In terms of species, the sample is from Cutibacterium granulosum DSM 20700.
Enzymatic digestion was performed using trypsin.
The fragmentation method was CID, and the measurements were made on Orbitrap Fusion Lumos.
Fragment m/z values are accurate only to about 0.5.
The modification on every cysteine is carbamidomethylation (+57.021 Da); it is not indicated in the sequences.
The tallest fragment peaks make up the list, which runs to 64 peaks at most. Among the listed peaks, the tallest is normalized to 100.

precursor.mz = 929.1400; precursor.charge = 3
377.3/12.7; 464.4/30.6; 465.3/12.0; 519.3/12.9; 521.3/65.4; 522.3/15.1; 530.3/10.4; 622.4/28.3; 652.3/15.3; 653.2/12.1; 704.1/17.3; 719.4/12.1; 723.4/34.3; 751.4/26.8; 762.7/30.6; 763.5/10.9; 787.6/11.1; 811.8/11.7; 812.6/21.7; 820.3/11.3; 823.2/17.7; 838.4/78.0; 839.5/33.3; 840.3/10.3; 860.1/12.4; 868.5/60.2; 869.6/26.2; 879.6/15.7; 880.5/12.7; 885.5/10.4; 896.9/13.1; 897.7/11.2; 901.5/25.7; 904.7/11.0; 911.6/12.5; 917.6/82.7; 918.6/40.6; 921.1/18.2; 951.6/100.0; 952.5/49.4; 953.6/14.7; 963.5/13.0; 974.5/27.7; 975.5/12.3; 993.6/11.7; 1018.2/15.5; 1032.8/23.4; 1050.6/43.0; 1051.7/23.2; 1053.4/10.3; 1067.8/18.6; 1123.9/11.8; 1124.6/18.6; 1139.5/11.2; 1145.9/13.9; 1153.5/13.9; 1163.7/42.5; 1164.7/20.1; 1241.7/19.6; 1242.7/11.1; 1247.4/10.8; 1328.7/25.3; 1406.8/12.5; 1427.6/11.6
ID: VYYSGLGTDREPNAVLVIDTTGSTTR
Reliability: 0.90
Theoretical neutral mass: 2784.3930 Da | Matched intensity: 51% | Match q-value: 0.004 | Measured neutral mass: 2784.398 Da | Termini: one end was not made by the enzyme
Labelled peaks:
377.3 → y3 +TTR
464.4 → y4 +S
521.3 → y5 +G
622.4 → y6 +T
723.4 → y7 +T
838.4 → y8 +D
951.6 → y9 +I
1050.6 → y10 +V
1163.7 → y11 +L
1241.7 → b11
762.7 → b14^2 +PNA
811.8 → b15^2 +V
868.5 → b16^2 +L
974.5 → b18^2 +VI
465.3 → y4+i
522.3 → y5+i
839.5 → y8+i
952.5 → y9+i
1051.7 → y10+i
1164.7 → y11+i
1242.7 → b11+i